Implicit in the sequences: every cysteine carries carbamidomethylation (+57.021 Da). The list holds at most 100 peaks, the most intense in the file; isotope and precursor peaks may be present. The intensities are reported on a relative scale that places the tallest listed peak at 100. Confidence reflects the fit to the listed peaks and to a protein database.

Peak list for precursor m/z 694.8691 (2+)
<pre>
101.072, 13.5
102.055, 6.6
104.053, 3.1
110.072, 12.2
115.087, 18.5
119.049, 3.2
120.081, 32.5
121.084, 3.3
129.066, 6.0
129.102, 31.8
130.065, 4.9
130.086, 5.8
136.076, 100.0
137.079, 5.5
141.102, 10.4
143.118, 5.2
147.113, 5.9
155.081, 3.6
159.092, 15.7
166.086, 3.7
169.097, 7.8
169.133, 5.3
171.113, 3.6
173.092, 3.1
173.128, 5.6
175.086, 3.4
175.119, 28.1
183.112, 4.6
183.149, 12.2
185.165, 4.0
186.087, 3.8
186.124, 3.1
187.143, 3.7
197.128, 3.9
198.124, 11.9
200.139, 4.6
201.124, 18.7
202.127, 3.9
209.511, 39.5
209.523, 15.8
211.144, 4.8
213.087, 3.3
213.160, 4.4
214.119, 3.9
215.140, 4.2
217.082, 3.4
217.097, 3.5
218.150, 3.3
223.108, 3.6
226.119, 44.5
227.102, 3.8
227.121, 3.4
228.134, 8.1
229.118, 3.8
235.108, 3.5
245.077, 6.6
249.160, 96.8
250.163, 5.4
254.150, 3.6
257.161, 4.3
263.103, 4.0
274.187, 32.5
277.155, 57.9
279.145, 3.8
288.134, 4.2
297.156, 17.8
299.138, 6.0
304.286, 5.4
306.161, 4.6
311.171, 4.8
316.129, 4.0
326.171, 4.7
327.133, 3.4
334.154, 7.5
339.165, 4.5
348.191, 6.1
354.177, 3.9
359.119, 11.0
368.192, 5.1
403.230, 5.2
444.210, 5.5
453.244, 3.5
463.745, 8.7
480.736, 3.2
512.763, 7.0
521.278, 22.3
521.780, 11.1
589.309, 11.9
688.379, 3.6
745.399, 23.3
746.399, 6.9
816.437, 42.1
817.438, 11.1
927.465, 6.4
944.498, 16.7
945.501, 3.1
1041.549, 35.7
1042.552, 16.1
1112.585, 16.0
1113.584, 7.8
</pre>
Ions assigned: [(175.119, "y1"), (274.187, "y2"), (403.230, "y3"), (589.309, "y4"), (688.379, "y5"), (745.399, "y6"), (816.437, "y7"), (944.498, "y8"), (1041.549, "y9"), (521.278, "y9++"), (1112.585, "y10"), (277.155, "b2"), (348.191, "b3"), (257.161, "y2-NH3"), (927.465, "y8-NH3"), (463.745, "y8-H2O++"), (512.763, "y9-NH3++"), (249.160, "a2"), (129.066, "internal AG"), (141.102, "internal AP-CO"), (169.097, "internal AP"), (198.124, "internal PQ-CO"), (201.124, "internal EV-CO"), (226.119, "internal PQ"), (228.134, "internal AGV"), (229.118, "internal EV"), (288.134, "internal WE-CO"), (297.156, "internal APQ"), (316.129, "internal WE"), (354.177, "internal PQAG"), (368.192, "internal APQA"), (453.244, "internal PQAGV"), (101.072, "immonium Q"), (102.055, "immonium E"), (136.076, "immonium Y"), (159.092, "immonium W"), (137.079, "immonium Y 13C"), (202.127, "internal EV-CO 13C"), (227.121, "internal PQ 13C"), (250.163, "a2 13C"), (521.780, "y9++ 13C"), (746.399, "y6 13C"), (817.438, "y7 13C"), (945.501, "y8 13C"), (1042.552, "y9 13C"), (1113.584, "y10 13C")]
Potential peptides: {"YLAPQAGVWEVR": "99%"}
Monoisotopic mass: 1387.7248 Da | Error: -0.9 ppm | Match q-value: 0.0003 | Measured neutral mass: 1387.724 Da | Stretches of unproven order: Y1-L2

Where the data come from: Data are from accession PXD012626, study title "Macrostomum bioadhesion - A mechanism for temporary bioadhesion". Source organism: Macrostomum lignano. Conditions of this sample: strain: DV1. Digest: trypsin. Instrument and fragmentation method: Q Exactive, HCD.